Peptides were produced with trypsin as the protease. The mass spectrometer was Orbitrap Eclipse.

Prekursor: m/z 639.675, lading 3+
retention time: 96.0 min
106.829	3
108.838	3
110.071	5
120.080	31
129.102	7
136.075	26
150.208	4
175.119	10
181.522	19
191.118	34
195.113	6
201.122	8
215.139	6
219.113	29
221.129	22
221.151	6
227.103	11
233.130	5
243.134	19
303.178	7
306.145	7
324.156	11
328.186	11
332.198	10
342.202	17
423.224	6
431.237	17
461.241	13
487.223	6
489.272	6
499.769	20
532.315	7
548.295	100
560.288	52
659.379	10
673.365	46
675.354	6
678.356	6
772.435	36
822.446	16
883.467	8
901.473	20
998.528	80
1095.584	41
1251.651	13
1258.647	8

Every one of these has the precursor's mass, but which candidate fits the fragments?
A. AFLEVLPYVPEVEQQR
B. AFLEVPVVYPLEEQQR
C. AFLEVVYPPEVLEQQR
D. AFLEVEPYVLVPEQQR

C, i.e. AFLEVVYPPEVLEQQR.

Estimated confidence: 99%
Ion assignments:
- y1, 175.119
- y2, 303.178
- y3, 431.237
- y5, 673.365
- y6, 772.435
- y7, 901.473
- y8, 998.528
- y8++, 499.769
- y9, 1095.584
- y9++, 548.295
- y10, 1258.647
- b2, 219.113
- b3, 332.198
- b4, 461.241
- b6, 659.379
- b7, 822.446
- y7-H2O, 883.467
- a2, 191.118
- PP internal, 195.113
- LE-CO internal, 215.139
- PE internal, 227.103
- LE internal, 243.134
- PPE-H2O internal, 306.145
- PPE internal, 324.156
- EVV internal, 328.186
- LEV internal, 342.202
- PPEV internal, 423.224
- YPPE internal, 487.223
- FLEV internal, 489.272
- imm F, 120.080
- imm Y, 136.075